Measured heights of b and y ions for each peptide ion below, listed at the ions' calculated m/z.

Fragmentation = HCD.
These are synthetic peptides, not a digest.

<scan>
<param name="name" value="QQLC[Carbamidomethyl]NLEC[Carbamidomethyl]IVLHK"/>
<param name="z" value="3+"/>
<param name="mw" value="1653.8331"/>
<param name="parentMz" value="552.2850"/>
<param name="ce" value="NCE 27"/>
<mz_values>147.1128 257.1244 284.1717 370.2085 385.2231 397.2558 449.7444 496.3242 506.2864 530.2391 563.3079 609.4083 643.3232 644.2820 699.8652 754.8710 757.3661 769.4389 886.4088 898.4815 1011.5656 1125.6085</mz_values>
<intensity_values>1449 437 2150 257 2334 2377 973 3604 1810 438 3818 2546 10000 3364 7744 285 396 8521 436 4463 446 685</intensity_values>
<ion>"y1" "b2" "y2" "b3" "y6^2" "y3" "y7^2" "y4" "y8^2" "b4" "y9^2" "y5" "y10^2" "b5" "y11^2" "b12^2" "b6" "y6" "b7" "y7" "y8" "y9"</ion>
</scan>

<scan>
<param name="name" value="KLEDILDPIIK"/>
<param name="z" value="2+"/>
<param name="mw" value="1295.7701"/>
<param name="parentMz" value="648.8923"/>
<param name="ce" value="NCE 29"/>
<mz_values>147.1128 242.1863 260.1969 356.7156 371.2289 373.2809 414.2291 462.7555 470.3337 486.2558 519.2975 575.8395 584.8448 585.3607 599.3399 698.4447 712.4240 811.5287 827.4509 924.5037 926.5557 1037.5878 1055.5983 1150.6718 1168.6824</mz_values>
<intensity_values>1736 1271 2837 27 751 128 120 958 10000 1044 87 64 38 761 905 1177 587 845 5137 296 968 1998 2415 695 1599</intensity_values>
<ion>"y1" "b2" "y2" "b6^2" "b3" "y3" "b7^2" "b8^2" "y4" "b4" "b9^2" "b10^2" "y10^2" "y5" "b5" "y6" "b6" "y7" "b7" "b8" "y8" "b9" "y9" "b10" "y10"</ion>
</scan>

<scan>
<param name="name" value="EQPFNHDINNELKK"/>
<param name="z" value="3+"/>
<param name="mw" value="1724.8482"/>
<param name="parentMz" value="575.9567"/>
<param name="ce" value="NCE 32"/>
<mz_values>147.1128 258.1085 275.2078 373.2138 388.2918 429.7558 487.2693 517.3344 555.7988 612.8202 631.3774 686.3544 734.8808 745.4203 858.5043 973.5313 1110.5902 1224.6332 1371.7015</mz_values>
<intensity_values>622 1142 1003 70 591 185 73 214 699 1334 451 1213 10000 900 636 821 535 363 79</intensity_values>
<ion>"y1" "b2" "y2" "y6^2" "y3" "y7^2" "y8^2" "y4" "y9^2" "y10^2" "y5" "y11^2" "y12^2" "y6" "y7" "y8" "y9" "y10" "y11"</ion>
</scan>

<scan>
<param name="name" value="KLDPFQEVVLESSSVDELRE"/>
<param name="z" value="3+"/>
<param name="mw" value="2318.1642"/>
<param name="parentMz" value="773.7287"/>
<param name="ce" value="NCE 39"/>
<mz_values>148.0604 242.1863 304.1616 357.2133 365.2001 417.2456 429.7214 479.2556 546.2882 661.3151 729.3930 760.3835 847.4156 858.4356 934.4476 957.5040 1021.4796 1056.5724 1150.5222 1263.6063</mz_values>
<intensity_values>10000 1706 2332 2913 1700 4904 2141 1676 4577 5999 3211 3288 4914 6998 4380 5432 6489 4392 2800 2490</intensity_values>
<ion>"y1" "b2" "y2" "b3" "b6^2" "y3" "b7^2" "b8^2" "y4" "y5" "b6" "y6" "y7" "b7" "y8" "b8" "y9" "b9" "y10" "y11"</ion>
</scan>